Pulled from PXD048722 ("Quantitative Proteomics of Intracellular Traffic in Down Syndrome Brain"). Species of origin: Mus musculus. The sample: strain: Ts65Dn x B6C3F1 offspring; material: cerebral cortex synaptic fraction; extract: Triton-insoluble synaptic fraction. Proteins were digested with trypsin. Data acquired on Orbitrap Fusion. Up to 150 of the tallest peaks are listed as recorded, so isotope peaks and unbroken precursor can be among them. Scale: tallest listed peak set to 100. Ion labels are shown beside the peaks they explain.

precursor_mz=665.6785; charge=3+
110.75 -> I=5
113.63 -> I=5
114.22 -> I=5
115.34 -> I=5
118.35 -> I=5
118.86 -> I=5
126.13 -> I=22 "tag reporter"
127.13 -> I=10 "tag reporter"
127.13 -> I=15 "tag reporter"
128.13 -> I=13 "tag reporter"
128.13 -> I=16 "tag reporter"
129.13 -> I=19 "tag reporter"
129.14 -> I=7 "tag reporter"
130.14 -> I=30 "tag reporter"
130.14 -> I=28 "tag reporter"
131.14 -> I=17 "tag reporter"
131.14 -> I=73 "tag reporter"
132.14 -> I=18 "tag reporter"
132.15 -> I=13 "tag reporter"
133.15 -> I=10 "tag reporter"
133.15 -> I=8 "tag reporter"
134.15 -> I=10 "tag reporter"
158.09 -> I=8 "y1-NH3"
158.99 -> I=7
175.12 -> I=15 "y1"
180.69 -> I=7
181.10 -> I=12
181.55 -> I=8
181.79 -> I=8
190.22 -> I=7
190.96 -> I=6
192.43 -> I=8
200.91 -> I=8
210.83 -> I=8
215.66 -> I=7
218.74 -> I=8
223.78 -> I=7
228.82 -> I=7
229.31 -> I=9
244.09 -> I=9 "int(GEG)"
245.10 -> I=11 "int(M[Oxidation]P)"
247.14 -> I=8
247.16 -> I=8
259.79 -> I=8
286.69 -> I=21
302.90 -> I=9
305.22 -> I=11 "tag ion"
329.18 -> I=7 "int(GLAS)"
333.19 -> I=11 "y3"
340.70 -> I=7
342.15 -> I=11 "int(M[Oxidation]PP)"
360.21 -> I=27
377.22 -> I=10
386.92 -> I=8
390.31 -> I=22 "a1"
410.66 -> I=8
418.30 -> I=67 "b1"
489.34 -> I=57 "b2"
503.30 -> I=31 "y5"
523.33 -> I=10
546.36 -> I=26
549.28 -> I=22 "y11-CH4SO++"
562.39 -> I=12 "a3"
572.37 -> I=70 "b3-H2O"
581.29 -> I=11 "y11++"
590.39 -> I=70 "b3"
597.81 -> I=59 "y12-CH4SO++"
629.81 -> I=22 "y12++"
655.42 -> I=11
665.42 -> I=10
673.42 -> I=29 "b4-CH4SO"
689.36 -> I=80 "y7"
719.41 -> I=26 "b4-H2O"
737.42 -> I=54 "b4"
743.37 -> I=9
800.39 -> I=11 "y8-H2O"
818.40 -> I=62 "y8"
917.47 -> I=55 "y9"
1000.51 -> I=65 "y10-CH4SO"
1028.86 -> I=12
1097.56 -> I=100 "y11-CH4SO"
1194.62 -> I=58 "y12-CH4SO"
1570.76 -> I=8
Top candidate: [TMTpro]-LATM[Oxidation]PPM[Oxidation]VEGEGLASR
Assignment confidence: almost certain, 99%
Mods: a TMTpro tag on the N-terminus, oxidation on M4 and oxidation on M7
Bond coverage: 11 of 15
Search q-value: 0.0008
Species: Mus musculus
Observed mass: 1994.014 Da
Stretches of unproven order: P6-M7, G10-E11, G12-L13, A14-S15